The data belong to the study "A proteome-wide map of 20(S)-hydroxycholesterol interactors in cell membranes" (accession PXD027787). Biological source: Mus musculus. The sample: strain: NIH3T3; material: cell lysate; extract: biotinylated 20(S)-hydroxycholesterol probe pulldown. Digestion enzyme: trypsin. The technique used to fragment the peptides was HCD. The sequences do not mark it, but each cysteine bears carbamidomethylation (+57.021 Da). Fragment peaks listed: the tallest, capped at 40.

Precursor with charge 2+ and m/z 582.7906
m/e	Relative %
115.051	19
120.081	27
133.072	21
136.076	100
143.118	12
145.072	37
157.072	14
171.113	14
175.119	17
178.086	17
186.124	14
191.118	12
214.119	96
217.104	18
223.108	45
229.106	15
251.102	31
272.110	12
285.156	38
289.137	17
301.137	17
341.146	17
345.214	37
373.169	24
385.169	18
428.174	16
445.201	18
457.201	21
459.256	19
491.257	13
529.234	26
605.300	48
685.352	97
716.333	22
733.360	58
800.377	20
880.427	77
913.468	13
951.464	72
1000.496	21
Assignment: (carb)-AVAFQNSQTR [85%]
PTMs: carbamylation on the N-terminus; Molecular formula: C48H77N17O17; Bonds covered: 7 of 9; Protein: Cytochrome b-c1 complex subunit 2, mitochondrial (Uqcrc2, Q9DB77); Precursor neutral mass: 1163.567 Da; Order taken from the database: S7-T9
Peak labels: 175.119: y1, 491.257: y4, 605.300: y5, 733.360: y6, 880.427: y7, 951.464: y8, 115.051: b1, 214.119: b2, 285.156: b3, 716.333: y6-NH3, 186.124: a2, 143.118: int. VA-CO, 171.113: int. VA, 120.081: F immonium